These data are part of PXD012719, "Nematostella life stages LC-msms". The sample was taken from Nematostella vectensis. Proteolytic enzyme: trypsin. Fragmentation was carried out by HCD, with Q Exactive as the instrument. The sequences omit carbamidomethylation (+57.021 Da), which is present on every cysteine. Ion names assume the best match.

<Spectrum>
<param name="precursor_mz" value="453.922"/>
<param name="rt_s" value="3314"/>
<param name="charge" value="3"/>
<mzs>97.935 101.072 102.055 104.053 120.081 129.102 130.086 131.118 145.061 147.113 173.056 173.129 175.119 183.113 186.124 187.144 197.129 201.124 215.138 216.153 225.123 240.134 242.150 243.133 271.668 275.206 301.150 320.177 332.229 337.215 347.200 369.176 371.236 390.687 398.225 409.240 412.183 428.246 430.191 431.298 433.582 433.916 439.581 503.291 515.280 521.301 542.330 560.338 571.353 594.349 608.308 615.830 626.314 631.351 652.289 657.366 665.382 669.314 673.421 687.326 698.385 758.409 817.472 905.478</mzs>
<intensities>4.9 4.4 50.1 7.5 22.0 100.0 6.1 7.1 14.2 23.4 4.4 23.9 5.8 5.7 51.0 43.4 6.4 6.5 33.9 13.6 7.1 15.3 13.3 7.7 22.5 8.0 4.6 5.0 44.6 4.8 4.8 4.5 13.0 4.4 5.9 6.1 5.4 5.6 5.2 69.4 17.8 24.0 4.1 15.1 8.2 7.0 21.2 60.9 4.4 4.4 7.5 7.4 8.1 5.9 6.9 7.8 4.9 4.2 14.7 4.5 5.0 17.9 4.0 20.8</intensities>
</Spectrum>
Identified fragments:
| m/z | ion |
|---|---|
| 147.113 | y1 +K |
| 275.206 | y2 +K |
| 332.229 | y3 +G |
| 431.298 | y4 +V |
| 216.153 | y4++ |
| 560.338 | y5 +E |
| 673.421 | y6 +L |
| 337.215 | y6++ |
| 817.472 | y8 +GS |
| 409.240 | y8++ |
| 594.349 | y11++ +KEL |
| 173.056 | b1 +[Carbamyl]-E |
| 301.150 | b2 +K |
| 430.191 | b3 +E |
| 687.326 | b6 +LGS |
| 129.102 | y1-H2O |
| 130.086 | y1-NH3 |
| 542.330 | y5-H2O |
| 271.668 | y5-H2O++ |
| 521.301 | y10-H2O++ |
| 412.183 | b3-H2O |
| 669.314 | b6-H2O |
| 145.061 | a1 |
| 428.246 | internal-KELG |
| 102.055 | imm. E |
Suggested sequence: [Carbamyl]-EKELGSLEVGKK
Confidence: 85%
Chemical formula: C58H102N16O21 | Calculated monoisotopic mass: 1358.7405 Da | Intensity explained: 52% | Bonds covered: 10 of 11 | Measured neutral mass: 1358.744 Da | Order not fixed by the main ion series: G5-S6